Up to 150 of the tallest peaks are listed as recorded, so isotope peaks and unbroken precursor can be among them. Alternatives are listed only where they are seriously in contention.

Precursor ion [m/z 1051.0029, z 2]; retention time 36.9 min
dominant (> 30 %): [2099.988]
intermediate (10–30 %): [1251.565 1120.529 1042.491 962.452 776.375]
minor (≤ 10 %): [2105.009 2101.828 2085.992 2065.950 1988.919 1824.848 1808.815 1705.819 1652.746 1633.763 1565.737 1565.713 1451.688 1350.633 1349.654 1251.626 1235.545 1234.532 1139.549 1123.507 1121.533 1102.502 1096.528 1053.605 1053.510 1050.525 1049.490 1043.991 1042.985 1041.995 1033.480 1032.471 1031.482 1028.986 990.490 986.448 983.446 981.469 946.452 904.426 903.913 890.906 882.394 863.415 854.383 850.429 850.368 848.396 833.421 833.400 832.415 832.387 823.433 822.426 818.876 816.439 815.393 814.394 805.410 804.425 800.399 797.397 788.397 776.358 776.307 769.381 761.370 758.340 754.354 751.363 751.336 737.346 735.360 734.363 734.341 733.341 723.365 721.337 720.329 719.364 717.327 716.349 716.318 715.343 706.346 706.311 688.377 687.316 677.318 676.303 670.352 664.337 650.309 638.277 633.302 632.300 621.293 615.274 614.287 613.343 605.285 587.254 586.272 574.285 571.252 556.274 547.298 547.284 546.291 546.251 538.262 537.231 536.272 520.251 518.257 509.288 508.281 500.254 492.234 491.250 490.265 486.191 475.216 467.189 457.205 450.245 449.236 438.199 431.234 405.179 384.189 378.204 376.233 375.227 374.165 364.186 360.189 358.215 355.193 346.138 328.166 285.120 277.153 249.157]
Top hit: IYTASNTVMASWTENGEVK (secure)
Modifications: none
Calculated monoisotopic mass: 2099.9834 Da
Intensity explained: 43%
Bonds covered: 12 of 18
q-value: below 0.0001
Species: Caulobacter vibrioides
Precursor neutral mass: 2099.991 Da
Explained peaks:
y3+ +EVK 375.227
y5+ +NG 546.291
y7+ +TE 776.375
y8+ +W 962.452
y10+ +AS 1120.529
y11+ +M 1251.565
y12+ +V 1350.633
y13+ +T 1451.688
y14+ +N 1565.737
y15+ +S 1652.746
y17+ +TA 1824.848
b2+ +IY 277.153
b3+ +T 378.204
b4+ +A 449.236
b5+ +S 536.272
b6+ +N 650.309
b7+ +T 751.363
b8+ +V 850.429
b9+ +M 981.469
b11+ +AS 1139.549
y9-H2O+ 1031.482
y9-NH3+ 1032.471
y10-H2O+ 1102.502
y11-NH3+ 1234.532
y13-H2O++ 717.327
y17-H2O++ 903.913
y17-NH3++ 904.426
b3-H2O+ 360.189
b4-H2O+ 431.234
b5-H2O+ 518.257
b6-H2O+ 632.300
b7-H2O+ 733.341
b8-H2O+ 832.415
b8-NH3+ 833.400
a2+ 249.157
a7+ 723.365
precursor-H2O++ 1041.995
precursor-NH3++ 1042.491
int TASN 374.165
y3+ M+1 376.233
y5+ M+1 547.298
b6-H2O+ M+1 633.302
b7-H2O+ M+1 734.341
precursor-NH3++ M+1 1042.985
y10+ M+1 1121.533
y11-NH3+ M+1 1235.545

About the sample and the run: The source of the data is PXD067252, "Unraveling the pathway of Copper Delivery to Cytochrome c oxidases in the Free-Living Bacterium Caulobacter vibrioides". The material is from Caulobacter vibrioides NA1000. Recorded for this sample: strain: NA1000; material: whole cells. enzyme=trypsin. Mass spectrometer used: timsTOF Pro.